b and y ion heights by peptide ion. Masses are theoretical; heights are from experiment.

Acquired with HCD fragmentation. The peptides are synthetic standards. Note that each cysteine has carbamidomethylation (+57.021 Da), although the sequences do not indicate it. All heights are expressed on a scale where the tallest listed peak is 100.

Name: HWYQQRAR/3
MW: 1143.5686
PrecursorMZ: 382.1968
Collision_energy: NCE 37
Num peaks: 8
175.119 100 y1
246.156 28 y2
324.146 18 b2
329.691 6 y5++
411.222 50 y6++
504.262 59 y7++
658.374 7 y5
821.438 13 y6

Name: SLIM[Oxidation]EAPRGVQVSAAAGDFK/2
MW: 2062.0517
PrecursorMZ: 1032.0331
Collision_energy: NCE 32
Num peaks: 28
147.113 34 y1
201.123 20 b2
294.181 100 y2
314.207 17 b3
409.208 13 y3
466.230 29 y4
537.267 39 y5
599.816 7 b11++
608.304 24 y6
649.350 5 b12++
679.341 16 y7
692.866 6 b13++
701.875 6 y14++
737.394 9 y15++
766.373 18 y8
801.915 6 y16++
865.441 8 y9
875.433 5 y17++
993.500 6 y10
1198.625 6 b11
1297.693 6 b12
1384.725 7 b13
1402.744 14 y14
1455.762 6 b14
1473.781 9 y15
1526.800 8 b15
1597.837 6 b16
1769.885 17 b18

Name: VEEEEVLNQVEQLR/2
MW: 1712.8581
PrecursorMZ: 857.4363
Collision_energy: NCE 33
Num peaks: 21
175.119 20 y1
229.118 45 b2
288.203 12 y2
358.161 26 b3
416.262 19 y3
487.203 18 b4
545.304 33 y4
616.246 23 b5
644.373 28 y5
715.314 10 b6
772.431 26 y6
828.399 3 b7
886.474 85 y7
942.441 2 b8
999.558 100 y8
1070.500 3 b9
1098.627 43 y9
1227.669 29 y10
1356.712 18 y11
1485.754 15 y12
1614.797 2 y13

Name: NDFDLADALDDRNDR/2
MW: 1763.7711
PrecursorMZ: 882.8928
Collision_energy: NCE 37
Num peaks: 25
175.119 54 y1
230.077 43 b2
290.146 5 y2
377.146 18 b3
404.189 11 y3
452.218 2 y7++
487.736 100 y8++
492.173 33 b4
545.250 7 y9++
560.290 10 y4
580.768 7 y10++
605.257 5 b5
637.310 58 y11++
675.317 10 y5
694.824 6 y12++
768.358 41 y13++
790.344 1 y6
791.321 4 b7
825.871 3 y14++
862.358 1 b8
903.428 1 y7
974.465 4 y8
1160.529 1 y10
1361.597 3 b12
1590.667 4 b14

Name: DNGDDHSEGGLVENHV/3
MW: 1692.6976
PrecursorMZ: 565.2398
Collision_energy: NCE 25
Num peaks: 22
118.086 10 y1
230.077 25 b2
255.145 11 y2
287.099 4 b3
299.153 33 y5++
355.695 12 y6++
369.188 14 y3
384.206 4 y7++
412.717 2 y8++
498.231 68 y4
589.283 3 y11++
597.299 82 y5
646.797 9 y12++
704.310 11 y13++
710.383 5 y6
732.821 100 y14++
767.405 5 y7
789.843 3 y15++
824.426 10 y8
984.329 17 b10
1040.501 3 y10
1097.413 8 b11

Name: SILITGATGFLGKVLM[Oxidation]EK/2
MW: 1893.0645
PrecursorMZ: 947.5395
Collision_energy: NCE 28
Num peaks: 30
147.113 8 y1
201.123 29 b2
276.155 9 y2
314.207 100 b3
423.191 16 y3
427.292 24 b4
528.339 14 b5
536.275 16 y4
585.361 3 b6
619.844 3 y11++
635.343 13 y5
656.398 10 b7
683.874 11 y13++
734.397 36 y14++
757.445 10 b8
790.939 46 y15++
820.460 32 y7
847.482 47 y16++
933.544 18 y8
961.535 7 b10
1074.619 7 b11
1080.612 10 y9
1137.634 40 y10
1238.681 37 y11
1309.718 10 y12
1358.804 10 b14
1366.740 37 y13
1467.788 54 y14
1471.888 7 b15
1580.872 6 y15

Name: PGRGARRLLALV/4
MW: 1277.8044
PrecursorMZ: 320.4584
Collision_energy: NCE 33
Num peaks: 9
118.086 41 y1
251.153 56 b7+++
288.847 61 b8+++
326.542 100 b9+++
350.221 44 b10+++
376.225 34 b7++
432.767 18 b8++
489.309 90 b9++
524.828 40 b10++

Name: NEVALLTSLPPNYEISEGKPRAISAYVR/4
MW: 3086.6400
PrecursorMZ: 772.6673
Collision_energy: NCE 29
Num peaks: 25
175.119 4 y1
244.093 21 b2
343.161 20 b3
414.198 14 b4
468.275 2 y8++
516.801 1 y9++
527.282 9 b5
609.359 2 y11++
640.366 4 b6
673.881 1 y12++
684.029 5 y18+++
716.380 100 y19+++
717.397 45 y13++
741.414 5 b7
754.074 5 y20+++
816.768 2 y22+++
838.460 3 y15++
854.462 3 y23+++
919.992 3 y16++
941.530 2 b9
977.013 2 y17++
1025.539 12 y18++
1074.066 38 y19++
1130.608 3 y20++
1174.124 2 y21++

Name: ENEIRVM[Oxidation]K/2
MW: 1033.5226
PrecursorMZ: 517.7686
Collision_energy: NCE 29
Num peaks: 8
147.113 100 y1
244.093 13 b2
294.148 14 y2
444.716 14 b7++
453.247 36 y7++
549.318 16 y4
662.402 33 y5
791.444 45 y6

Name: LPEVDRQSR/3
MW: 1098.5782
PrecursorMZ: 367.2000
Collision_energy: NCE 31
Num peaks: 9
175.119 12 y1
262.151 2 y2
273.659 14 y4++
331.172 3 y5++
380.707 28 y6++
390.210 3 y3
445.228 54 y7++
493.754 100 y8++
546.311 2 y4

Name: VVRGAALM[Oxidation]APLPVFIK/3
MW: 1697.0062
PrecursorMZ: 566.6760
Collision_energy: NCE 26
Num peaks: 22
147.113 7 y1
199.144 1 b2
260.197 1 y2
302.197 1 y5++
334.216 13 b7++
407.265 42 y3
407.734 74 b8++
442.784 10 y8++
443.252 22 b9++
483.304 2 b5
491.779 5 b10++
516.302 7 y9++
554.341 18 b6
572.844 2 y10++
596.847 2 b12++
603.386 41 y5
667.425 60 b7
750.442 3 y14++
813.523 100 y7
884.560 34 y8
885.497 29 b9
1031.596 3 y9

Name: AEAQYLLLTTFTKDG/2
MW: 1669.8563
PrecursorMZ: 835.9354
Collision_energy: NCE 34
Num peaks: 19
201.087 100 b2
272.124 32 b3
319.161 40 y3
400.183 17 b4
420.209 31 y4
563.246 12 b5
567.277 22 y5
668.325 25 y6
676.330 12 b6
700.377 3 y12++
769.373 28 y7
789.414 7 b7
882.457 27 y8
902.498 4 b8
995.541 27 y9
1108.625 23 y10
1271.688 18 y11
1399.747 4 y12
1470.784 5 y13